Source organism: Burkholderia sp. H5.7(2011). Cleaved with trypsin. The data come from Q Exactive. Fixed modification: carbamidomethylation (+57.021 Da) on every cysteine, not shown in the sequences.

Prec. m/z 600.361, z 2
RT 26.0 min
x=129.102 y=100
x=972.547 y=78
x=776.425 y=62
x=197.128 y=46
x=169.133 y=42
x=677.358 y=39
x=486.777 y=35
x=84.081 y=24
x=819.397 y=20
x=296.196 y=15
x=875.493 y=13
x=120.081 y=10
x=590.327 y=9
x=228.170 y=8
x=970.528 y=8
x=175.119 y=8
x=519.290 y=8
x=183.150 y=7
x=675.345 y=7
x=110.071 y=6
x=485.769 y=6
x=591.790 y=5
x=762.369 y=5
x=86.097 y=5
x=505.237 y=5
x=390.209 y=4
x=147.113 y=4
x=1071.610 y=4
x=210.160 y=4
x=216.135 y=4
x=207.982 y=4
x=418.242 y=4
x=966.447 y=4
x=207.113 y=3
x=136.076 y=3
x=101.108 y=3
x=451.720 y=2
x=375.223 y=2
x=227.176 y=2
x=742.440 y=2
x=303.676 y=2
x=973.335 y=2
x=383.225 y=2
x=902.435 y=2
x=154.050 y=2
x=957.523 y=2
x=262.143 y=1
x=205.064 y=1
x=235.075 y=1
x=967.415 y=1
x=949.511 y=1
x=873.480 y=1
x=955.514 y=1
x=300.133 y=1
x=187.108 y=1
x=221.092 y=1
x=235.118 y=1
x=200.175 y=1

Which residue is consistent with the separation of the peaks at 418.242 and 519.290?
For a gap of 101.048, the match is threonine (T), with residue mass 101.048.

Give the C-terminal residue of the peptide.
Arginine, R.

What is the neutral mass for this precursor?
It is 1198.707 Da, since (m/z − 1.00728) × 2 gives that value.

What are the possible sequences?
1. KVPVVSATGSVR (99%)

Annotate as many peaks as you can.
- immonium K-NH3, 84.081
- a(1), 101.108
- internal VP-CO, 169.133
- y(1), 175.119
- internal VS, 187.108
- internal VP, 197.128
- a(2), 200.175
- b(2)-H2O, 210.160
- b(2), 228.170
- internal VPV, 296.196
- b(8)-NH3++, 383.225
- y(4), 418.242
- y(10)++, 486.777
- y(5), 519.290
- y(6), 590.327
- y(7), 677.358
- y(8), 776.425
- y(9), 875.493
- y(10)-NH3, 955.514
- y(10), 972.547
- y(11), 1071.610

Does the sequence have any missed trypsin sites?
Number missed: 1, directly after K1.

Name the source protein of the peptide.
Aldehyde dehydrogenase family protein (DM43_25, A0AA88Z190, Burkholderia cepacia), residues 228 to 239 (not unique: other genes encoding it, 15).

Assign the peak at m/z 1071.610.
m/z 1071.610 is due to y(11), that is, the last 11 residues (VPVVSATGSVR), charge 1+.